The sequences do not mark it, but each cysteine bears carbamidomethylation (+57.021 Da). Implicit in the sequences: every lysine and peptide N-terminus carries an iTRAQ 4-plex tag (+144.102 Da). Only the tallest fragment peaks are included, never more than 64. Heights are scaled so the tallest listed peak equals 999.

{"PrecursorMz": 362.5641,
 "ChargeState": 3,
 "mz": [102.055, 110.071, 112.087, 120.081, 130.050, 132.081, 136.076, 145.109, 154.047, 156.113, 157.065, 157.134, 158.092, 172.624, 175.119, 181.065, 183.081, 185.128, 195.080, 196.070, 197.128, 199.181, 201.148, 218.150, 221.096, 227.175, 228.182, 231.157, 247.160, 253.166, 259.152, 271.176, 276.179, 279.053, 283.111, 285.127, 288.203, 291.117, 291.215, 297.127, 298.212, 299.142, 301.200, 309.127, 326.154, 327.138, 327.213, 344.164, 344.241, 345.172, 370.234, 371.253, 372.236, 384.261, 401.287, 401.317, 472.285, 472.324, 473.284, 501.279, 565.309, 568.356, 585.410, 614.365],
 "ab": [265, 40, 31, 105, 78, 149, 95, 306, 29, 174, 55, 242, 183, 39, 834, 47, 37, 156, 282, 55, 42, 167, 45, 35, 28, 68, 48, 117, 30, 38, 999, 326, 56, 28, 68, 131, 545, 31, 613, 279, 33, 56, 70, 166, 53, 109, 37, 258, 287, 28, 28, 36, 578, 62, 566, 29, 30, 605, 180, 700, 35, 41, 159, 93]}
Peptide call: NIELAIIR - 99%
Modified residues: only the fixed ones
Elemental formula: C46[13C]3H88N13[15N]O13
Monoisotopic mass: 1084.6726 Da
Precursor mass error: -2.0 ppm
Intensity explained: 68%
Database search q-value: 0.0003
Taxon: Mus musculus
Precursor neutral mass: 1084.670 Da
Residues whose order the peaks leave open: none
Fragment annotation: y1 at 175.119 | y2 at 288.203 | y3 at 401.287 | y3^2 at 201.148 | y4 at 472.324 | y5 at 585.410 | b1 at 259.152 | b2 at 372.236 | b3 at 501.279 | b4 at 614.365 | y1-NH3 at 158.092 | y2-NH3 at 271.176 | y3-NH3 at 384.261 | a1 at 231.157 | a2 at 344.241 | a3 at 473.284 | internal LA-CO at 157.134 | internal LA at 185.128 | internal II-CO at 199.181 | internal II at 227.175 | internal LAI at 298.212 | imm(E) at 102.055 | imm(R-NH3) at 112.087 | intact tag at 145.109

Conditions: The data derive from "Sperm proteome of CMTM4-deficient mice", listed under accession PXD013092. The specimen is from Mus musculus. Sample conditions: material: sperm; itraq mix: Cmtm4 knockout and wild type. Digestion protease: trypsin. Mass spectrometer: Q Exactive.